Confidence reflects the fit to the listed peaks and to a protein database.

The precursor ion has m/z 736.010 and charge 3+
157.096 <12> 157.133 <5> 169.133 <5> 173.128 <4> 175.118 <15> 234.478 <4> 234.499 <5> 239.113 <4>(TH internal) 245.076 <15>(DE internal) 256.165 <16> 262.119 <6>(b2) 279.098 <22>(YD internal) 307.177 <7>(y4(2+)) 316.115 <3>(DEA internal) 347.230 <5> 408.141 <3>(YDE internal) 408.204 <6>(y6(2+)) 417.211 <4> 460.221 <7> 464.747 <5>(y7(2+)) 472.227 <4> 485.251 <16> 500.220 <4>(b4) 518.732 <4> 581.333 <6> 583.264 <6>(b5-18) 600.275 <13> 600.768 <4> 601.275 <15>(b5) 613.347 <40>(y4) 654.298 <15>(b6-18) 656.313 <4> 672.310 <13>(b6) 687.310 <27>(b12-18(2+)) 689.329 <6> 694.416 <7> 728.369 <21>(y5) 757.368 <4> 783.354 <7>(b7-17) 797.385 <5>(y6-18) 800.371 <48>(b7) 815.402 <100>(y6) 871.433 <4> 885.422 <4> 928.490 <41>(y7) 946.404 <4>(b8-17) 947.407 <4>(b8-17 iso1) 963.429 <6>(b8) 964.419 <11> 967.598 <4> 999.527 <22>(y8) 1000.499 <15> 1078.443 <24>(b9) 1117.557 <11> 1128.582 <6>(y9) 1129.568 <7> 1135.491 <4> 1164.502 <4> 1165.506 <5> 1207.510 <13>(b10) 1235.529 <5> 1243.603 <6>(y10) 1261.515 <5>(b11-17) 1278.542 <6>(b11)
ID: (carb)-AFTHTAQYDEAISDYFRK
Confidence: very strong, 99%
Close rivals: none found
Molecular formula: C99H140N26O32
Theoretical neutral mass: 2205.0127 Da
Explained intensity: 70%
Cleavages seen: 12 of 17
Species: Homo sapiens
Neutral mass: 2205.008 Da
Stretches of unproven order: A1-F2, T3-H4, Y15-K18

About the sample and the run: The sample was taken from Homo sapiens. Experimental condition: material: lung tissue; clinical group: lung squamous cell carcinoma tumor; method: label-free LC-MS/MS, Q Exactive, basic reversed-phase fractionation; fraction: bRPLC fraction 12. The proteins underwent trypsin digestion. The technique used to fragment the peptides was HCD.